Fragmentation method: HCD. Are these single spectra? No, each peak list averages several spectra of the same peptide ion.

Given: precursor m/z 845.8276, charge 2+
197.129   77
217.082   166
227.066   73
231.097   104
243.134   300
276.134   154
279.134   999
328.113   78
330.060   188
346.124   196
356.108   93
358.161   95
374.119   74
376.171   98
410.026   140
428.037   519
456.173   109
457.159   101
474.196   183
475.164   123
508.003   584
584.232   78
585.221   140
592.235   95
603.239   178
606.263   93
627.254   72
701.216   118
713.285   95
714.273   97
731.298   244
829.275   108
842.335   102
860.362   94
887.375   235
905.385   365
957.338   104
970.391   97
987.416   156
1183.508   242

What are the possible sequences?
  FQS[Phospho]EEQQQTEDEL | 0.99

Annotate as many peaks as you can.
376.171 -> y3, 606.263 -> y5, 276.134 -> b2, 701.216 -> b5, 829.275 -> b6, 957.338 -> b7, 243.134 -> y2-H2O, 358.161 -> y3-H2O, 474.196 -> b4-H3PO4, 603.239 -> b5-H3PO4, 731.298 -> b6-H3PO4, 987.416 -> b8-H3PO4, 328.113 -> int(TED-H2O), 346.124 -> int(TED), 356.108 -> int(EDE-H2O), 374.119 -> int(EDE), 475.164 -> int(TEDE)

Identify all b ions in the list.
b2, b5, b6 and b7.

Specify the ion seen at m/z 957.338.
The m/z 957.338 peak is b7, meaning the first 7 residues (FQSEEQQ), charge 1+.

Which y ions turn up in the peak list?
y3 and y5.